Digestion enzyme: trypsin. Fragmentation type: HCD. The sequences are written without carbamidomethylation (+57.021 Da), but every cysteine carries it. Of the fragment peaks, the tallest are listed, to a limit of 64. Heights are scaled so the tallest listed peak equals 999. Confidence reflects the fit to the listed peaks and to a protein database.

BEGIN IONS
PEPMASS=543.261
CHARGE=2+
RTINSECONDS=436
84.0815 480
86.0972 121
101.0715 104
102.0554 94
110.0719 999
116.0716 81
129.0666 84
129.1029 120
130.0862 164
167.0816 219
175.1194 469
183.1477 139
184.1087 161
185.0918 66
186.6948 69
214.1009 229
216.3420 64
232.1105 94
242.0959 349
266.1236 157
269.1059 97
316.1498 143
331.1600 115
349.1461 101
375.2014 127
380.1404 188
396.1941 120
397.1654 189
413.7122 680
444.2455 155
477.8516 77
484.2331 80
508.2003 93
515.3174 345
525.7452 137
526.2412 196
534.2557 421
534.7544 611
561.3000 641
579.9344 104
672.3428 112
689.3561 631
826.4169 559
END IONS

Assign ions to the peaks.
175.1194 y1; 375.2014 y3; 561.3000 y5; 689.3561 y6; 826.4169 y7; 413.7122 y7(2+); 397.1654 b3; 242.0959 b2-H2O; 380.1404 b3-NH3; 508.2003 b4-NH3; 101.0715 a1; 232.1105 a2; 534.2557 prec-H2O(2+); 266.1236 HQ internal; 269.1059 MH internal; 102.0554 Imm-E; 110.0719 Imm-H

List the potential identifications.
1. QMHQSVAER	confident

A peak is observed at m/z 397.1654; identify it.
The peak at m/z 397.1654 comes from b3, that is, the first 3 residues (QMH), charge 1+.